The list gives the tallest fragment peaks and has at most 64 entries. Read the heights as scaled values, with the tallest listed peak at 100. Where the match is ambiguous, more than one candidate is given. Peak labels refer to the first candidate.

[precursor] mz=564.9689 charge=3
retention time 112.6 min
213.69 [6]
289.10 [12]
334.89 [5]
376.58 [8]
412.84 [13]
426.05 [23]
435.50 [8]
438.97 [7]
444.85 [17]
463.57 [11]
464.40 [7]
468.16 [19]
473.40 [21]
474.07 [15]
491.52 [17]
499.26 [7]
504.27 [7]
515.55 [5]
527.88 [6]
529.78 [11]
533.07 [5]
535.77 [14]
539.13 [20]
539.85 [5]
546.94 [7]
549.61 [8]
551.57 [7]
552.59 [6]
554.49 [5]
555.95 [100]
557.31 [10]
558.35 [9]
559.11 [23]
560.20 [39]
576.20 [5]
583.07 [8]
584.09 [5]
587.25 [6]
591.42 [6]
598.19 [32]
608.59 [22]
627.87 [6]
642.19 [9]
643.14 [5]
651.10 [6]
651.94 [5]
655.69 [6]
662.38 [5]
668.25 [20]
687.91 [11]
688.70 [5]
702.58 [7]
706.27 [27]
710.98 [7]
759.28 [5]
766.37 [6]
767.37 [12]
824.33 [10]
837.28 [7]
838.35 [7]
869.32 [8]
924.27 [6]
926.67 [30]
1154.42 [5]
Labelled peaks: 289.10 -> y3 | 426.05 -> y4 | 539.13 -> y5 | 668.25 -> y6 | 767.37 -> y7 | 824.33 -> y8 | 412.84 -> y8++ | 706.27 -> b4 | 869.32 -> b5 | 926.67 -> b6 | 463.57 -> b6++ | 1154.42 -> b8 | 504.27 -> b7-H2O++
Proposed peptide: (tmt)-TLDFYGVELHGGR
Posterior probability: 99%
Modified residues: a TMT 6/10/11-plex tag on the N-terminus; Molecular formula: C74[13C]4H118N19[15N]O22; Mass error: +0.9 ppm; Matched intensity: 25%; Backbone bonds with an ion: 7 of 12; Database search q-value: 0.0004; Protein's organism: Mus musculus

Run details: Species listed for the study: Homo sapiens and Mus musculus. Sample details: material: hippocampus; tmt channels: Ubqln2 knockout and wild type littermates mixed; method: TMT10-plex SPS-MS3, Orbitrap Fusion; fraction: 9. Cleavage enzyme: trypsin. Fragmentation | CID. Fragments were measured at unit resolution, so match them within 0.5 m/z.